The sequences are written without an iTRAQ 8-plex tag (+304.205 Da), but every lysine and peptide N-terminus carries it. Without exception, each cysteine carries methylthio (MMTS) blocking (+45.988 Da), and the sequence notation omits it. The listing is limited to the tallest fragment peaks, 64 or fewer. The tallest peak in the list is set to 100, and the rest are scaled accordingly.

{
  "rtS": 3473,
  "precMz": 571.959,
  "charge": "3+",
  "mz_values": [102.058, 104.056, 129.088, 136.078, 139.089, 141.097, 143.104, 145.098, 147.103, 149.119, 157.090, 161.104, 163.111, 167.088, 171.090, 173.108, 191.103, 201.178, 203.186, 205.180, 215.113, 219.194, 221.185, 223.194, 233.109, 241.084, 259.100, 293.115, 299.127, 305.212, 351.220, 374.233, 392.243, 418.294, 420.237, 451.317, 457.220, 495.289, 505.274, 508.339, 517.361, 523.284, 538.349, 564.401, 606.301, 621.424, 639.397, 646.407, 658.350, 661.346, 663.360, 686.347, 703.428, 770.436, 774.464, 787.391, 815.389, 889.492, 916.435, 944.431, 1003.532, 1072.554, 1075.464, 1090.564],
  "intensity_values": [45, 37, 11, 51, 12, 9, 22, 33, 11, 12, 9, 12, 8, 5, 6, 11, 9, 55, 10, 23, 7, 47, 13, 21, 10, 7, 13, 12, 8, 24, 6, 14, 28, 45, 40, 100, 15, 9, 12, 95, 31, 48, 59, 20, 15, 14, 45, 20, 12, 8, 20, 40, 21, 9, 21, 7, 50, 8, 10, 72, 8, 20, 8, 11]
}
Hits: {"SMYEEMTSK": 0.99}
Modifications: only the fixed ones | Chemical formula: C59[13C]14H120N16[15N]2O24S2 | Bond coverage: 8 of 8 | Observed mass: 1712.855 Da | Order taken from the database: none
Ion assignments: 451.317 (y1); 538.349 (y2); 639.397 (y3); 770.436 (y4); 392.243 (b1); 523.284 (b2); 686.347 (b3); 815.389 (b4); 944.431 (b5); 1075.464 (b6); 505.274 (b2-H2O); 495.289 (a2); 658.350 (a3); 787.391 (a4); 916.435 (a5); 305.212 (tag ion)

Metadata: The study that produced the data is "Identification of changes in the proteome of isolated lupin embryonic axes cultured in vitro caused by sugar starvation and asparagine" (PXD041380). The study covers Lupinus albus and Lupinus mutabilis. Peptides were produced with trypsin as the protease. Data acquired on Q Exactive.